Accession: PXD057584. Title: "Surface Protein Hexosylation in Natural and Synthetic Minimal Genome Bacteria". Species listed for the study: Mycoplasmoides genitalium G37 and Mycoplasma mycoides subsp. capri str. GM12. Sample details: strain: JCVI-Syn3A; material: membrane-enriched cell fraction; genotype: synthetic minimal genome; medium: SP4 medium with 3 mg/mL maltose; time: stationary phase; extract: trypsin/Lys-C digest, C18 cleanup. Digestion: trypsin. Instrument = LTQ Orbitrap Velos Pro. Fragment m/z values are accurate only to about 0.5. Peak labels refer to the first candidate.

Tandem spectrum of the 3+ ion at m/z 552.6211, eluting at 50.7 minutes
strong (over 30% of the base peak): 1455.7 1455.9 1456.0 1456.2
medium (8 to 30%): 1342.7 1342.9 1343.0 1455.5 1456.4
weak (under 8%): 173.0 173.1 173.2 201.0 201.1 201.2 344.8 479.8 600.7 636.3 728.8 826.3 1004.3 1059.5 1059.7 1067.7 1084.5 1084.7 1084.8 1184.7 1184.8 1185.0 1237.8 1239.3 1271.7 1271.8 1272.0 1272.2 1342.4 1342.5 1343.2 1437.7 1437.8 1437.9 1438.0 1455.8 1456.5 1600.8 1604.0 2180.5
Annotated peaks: 173.1 = a2 | 201.1 = b2 | 728.8 = y13²⁺ | 1184.8 = y10 | 1271.8 = y11 | 1342.9 = y12 | 1438.0 = y13-H2O | 1456.0 = y13
Interpretation: TVIASPNSVNFHNQK
Confidence in the match: 0.90
Next best: none
PTMs: none
Chemical formula: C72H114N22O23
Calculated monoisotopic mass: 1654.8427 Da
Error: -0.8 ppm
Bond coverage: 4 of 14
Measured neutral mass: 1654.841 Da
Stretches of unproven order: T1-V2, P6-K15